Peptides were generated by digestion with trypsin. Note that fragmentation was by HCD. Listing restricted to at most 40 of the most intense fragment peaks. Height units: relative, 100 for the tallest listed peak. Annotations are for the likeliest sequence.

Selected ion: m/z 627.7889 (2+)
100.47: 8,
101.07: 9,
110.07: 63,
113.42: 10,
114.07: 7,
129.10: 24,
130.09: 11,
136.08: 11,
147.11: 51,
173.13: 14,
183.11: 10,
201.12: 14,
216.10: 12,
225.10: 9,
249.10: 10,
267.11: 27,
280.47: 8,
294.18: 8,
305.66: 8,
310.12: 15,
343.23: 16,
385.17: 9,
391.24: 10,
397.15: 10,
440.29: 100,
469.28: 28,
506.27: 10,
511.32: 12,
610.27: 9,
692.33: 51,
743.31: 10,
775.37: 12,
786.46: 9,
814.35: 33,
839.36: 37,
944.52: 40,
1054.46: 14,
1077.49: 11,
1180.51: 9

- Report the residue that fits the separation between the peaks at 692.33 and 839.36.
  The match is methionine (M) with oxidation: gap 147.03, residue mass 147.04.

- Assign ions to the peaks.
  y1 +K at 147.11, y3 +ML at 391.24, y4 +D at 506.27, y6 +AD at 692.33, y7 +M(ox) at 839.36, y9 +SQ at 1054.46, b2 +LS at 201.12, y1-H2O at 129.10, y1-NH3 at 130.09, y10-CH4SO at 1077.49, b2-H2O at 183.11, a2 at 173.13, imm(Q) at 101.07

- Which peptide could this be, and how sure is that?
  1. LSSQM(ox)ADDMLK 99%

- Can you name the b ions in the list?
  b2.